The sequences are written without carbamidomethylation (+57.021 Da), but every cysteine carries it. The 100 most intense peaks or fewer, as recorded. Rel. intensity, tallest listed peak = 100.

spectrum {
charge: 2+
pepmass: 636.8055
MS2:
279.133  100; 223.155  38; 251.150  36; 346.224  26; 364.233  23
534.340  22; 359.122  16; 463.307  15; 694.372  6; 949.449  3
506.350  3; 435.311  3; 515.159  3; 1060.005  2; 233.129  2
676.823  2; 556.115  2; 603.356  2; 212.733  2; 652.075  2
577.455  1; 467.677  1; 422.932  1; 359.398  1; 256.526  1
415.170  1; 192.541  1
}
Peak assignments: {"279.133": "y2 +PY", "251.150": "b2 +HI", "364.233": "b3 +I", "463.307": "b4 +V", "534.340": "b5 +A", "694.372": "b6 +C", "346.224": "b3-H2O", "223.155": "a2", "435.311": "a4"}
ID: HIIVACEGNPY [secure]
Mods: only the fixed ones; Molecular formula: C56H85N15O17S; Monoisotopic mass: 1271.5969 Da; From protein: Ribonuclease pancreatic (RNASE1, P61823); Residues: 131-141; Taxon: Bos taurus; Specificity: one end was not made by the enzyme; Order not shown by the fragments: H1-I2, E7-N9, P10-Y11

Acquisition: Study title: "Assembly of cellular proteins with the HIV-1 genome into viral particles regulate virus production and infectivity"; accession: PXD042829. The material is from Homo sapiens. The sample: strain: SupT1; material: virion RNA interactome capture eluate (oligo(dT) capture of purified viral particles). The enzyme used for digestion was trypsin. The peptides were measured on Q Exactive. Note that fragments of known charge are reported as if singly charged.